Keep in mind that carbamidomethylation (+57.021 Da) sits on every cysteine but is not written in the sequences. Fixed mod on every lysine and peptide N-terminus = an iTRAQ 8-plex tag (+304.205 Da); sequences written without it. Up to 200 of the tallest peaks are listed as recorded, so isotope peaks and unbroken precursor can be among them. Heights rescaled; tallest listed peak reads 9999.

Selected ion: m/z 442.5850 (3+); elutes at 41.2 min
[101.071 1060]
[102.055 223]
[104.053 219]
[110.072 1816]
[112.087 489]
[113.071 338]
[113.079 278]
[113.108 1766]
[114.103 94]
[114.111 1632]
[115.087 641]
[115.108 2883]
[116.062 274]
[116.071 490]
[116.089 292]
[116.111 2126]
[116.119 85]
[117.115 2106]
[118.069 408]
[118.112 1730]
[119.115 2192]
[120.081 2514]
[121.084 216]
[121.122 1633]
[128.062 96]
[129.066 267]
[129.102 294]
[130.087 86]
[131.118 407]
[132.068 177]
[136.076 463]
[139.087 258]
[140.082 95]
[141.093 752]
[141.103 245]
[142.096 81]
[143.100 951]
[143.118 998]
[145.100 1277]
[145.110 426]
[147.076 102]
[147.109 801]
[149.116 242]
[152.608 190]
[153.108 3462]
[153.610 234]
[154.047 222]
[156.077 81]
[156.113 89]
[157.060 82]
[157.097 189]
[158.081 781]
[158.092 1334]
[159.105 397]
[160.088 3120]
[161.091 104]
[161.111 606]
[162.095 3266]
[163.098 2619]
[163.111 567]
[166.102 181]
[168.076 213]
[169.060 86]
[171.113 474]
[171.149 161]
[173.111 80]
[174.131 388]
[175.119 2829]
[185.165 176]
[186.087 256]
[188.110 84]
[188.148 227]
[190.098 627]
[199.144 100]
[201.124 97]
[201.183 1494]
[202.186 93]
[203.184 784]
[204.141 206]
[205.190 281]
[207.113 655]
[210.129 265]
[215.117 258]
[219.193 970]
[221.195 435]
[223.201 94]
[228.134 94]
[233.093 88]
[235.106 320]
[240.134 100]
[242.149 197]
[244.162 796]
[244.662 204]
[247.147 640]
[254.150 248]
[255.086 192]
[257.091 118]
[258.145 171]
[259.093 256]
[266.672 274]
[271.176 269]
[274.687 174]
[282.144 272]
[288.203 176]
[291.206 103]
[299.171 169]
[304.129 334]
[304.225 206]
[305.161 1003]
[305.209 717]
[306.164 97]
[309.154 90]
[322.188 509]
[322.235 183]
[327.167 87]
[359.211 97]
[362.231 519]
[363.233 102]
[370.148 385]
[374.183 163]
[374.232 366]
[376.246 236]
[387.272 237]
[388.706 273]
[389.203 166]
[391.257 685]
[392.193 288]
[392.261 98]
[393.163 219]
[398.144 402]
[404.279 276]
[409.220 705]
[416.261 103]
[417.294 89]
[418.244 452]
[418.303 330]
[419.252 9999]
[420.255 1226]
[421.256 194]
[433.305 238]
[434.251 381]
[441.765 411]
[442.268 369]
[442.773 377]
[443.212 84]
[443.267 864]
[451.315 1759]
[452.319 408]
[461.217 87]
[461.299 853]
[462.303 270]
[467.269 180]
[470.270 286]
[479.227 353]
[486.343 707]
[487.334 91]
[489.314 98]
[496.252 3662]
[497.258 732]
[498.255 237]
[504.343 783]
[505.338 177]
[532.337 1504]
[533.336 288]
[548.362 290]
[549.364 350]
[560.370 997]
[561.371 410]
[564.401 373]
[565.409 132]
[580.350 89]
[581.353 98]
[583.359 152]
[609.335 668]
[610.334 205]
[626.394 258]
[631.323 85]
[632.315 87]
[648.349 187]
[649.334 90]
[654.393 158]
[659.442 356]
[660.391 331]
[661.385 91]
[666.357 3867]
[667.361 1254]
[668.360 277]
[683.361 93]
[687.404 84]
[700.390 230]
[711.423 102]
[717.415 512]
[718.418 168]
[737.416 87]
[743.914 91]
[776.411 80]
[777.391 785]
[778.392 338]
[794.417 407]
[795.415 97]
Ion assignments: y1 (175.119); y2 (322.188); y3 (409.220); y4 (496.252); y5 (609.335); y6 (666.357); y7 (794.417); b1 (419.252); b2 (532.337); b4 (717.415); y1-17 (158.092); y2-17 (305.161); y3-17 (392.193); y4-17 (479.227); y6-18 (648.349); y6-17 (649.334); y7-18 (776.411); y7-17 (777.391); y7-18^2+ (388.706); b4-17 (700.390); a1 (391.257); a2 (504.343); internal GIS-18 (240.134); internal GIS (258.145); internal LQG (299.171); immonium Q (101.071); immonium R-17 (112.087); reporter (113.108); reporter (114.103); reporter (114.111); reporter (115.108); reporter (116.111); reporter (116.119); reporter (117.115); reporter (118.112); reporter (119.115); reporter (121.122); y2-17 iso1 (306.164); a1 iso1 (392.261); b1 iso1 (420.255); b1 iso2 (421.256); y4 iso1 (497.258); b2 iso1 (533.336); y5 iso1 (610.334); y6 iso1 (667.361); y6 iso2 (668.360); b4 iso1 (718.418); y7-17 iso1 (778.392); y7 iso1 (795.415)
Candidate: NLQGISSFR, probability 0.99
Elemental formula: C51[13C]7H96N17[15N]O17; Bond coverage: 8 of 8; Neutral mass: 1324.733 Da; Order taken from the database: none

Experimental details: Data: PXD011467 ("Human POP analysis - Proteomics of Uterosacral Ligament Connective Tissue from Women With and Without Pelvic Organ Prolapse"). Organism(s): Homo sapiens. Experimental condition: material: uterosacral ligament connective tissue. Digestion: trypsin. Which instrument? Q Exactive.